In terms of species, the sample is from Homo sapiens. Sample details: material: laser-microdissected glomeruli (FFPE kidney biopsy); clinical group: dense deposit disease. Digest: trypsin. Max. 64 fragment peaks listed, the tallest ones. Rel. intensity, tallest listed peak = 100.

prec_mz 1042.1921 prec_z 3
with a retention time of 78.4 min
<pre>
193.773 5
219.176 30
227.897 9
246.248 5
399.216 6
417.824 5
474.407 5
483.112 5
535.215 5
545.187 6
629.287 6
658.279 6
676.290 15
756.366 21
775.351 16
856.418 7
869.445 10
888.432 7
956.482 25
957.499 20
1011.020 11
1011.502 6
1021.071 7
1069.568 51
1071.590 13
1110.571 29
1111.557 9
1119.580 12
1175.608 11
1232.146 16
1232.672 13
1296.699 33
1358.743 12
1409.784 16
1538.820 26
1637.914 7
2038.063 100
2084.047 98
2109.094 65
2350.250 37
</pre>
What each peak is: {"399.216": "y3", "756.366": "y6", "869.445": "y7", "956.482": "y8", "1069.568": "y9", "1296.699": "y11", "1409.784": "y12", "1538.820": "y13", "1637.914": "y14", "2038.063": "y18", "2109.094": "y19", "2350.250": "y21", "1175.608": "y21^2", "1232.146": "y22^2", "775.351": "b6", "888.432": "b7", "1011.020": "y18-17^2", "1110.571": "y20-17^2"}
Peptide candidates: {"VDC(+57.02)TWLIQAPDSTVELNILSLDIESHR": "99%"}
Chemical formula: C136H218N36O46S | Bonds covered: 14 of 26 | Precursor neutral mass: 3123.554 Da